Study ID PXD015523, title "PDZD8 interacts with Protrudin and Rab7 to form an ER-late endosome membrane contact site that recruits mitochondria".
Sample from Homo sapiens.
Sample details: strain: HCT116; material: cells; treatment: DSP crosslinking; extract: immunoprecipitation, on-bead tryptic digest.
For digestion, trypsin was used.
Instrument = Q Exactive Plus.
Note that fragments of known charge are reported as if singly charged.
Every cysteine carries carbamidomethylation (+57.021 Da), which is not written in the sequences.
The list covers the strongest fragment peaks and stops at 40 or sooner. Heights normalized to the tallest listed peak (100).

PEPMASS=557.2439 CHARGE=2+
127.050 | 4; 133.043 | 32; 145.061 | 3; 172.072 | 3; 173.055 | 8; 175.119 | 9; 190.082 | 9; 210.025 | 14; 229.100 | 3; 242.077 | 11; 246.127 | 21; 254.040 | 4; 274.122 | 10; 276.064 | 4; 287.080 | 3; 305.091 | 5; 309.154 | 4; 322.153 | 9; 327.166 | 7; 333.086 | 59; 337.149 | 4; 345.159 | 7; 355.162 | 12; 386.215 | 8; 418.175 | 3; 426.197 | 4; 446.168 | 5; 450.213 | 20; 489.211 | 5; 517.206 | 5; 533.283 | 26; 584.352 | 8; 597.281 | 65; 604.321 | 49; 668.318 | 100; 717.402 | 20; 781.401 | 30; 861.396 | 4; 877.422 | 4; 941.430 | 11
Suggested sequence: GDCLAFQM[Oxidation]R
Match confidence: secure, 99%
Modified residues: oxidation on M8
Chemical formula: C45H72N14O15S2
Error: -0.9 ppm
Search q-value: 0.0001
From protein: ADP-ribosylation factor-like protein 6-interacting protein 4 (ARL6IP4, Q66PJ3)
Protein positions: 224-232
Measured neutral mass: 1112.473 Da
Order not shown by the fragments: G1-D2
Labelled peaks: {"133.043": "Imm-C(cam)", "145.061": "a2", "173.055": "b2", "175.119": "y1", "246.127": "internal CL-CO", "274.122": "internal CL", "276.064": "internal DC", "305.091": "a3", "322.153": "y2", "333.086": "b3", "345.159": "internal CLA", "386.215": "y3-CH4SO", "418.175": "a4", "446.168": "b4", "450.213": "y3", "489.211": "a5", "517.206": "b5", "533.283": "y4-CH4SO", "597.281": "y4", "604.321": "y5-CH4SO", "668.318": "y5", "717.402": "y6-CH4SO", "781.401": "y6", "941.430": "y7"}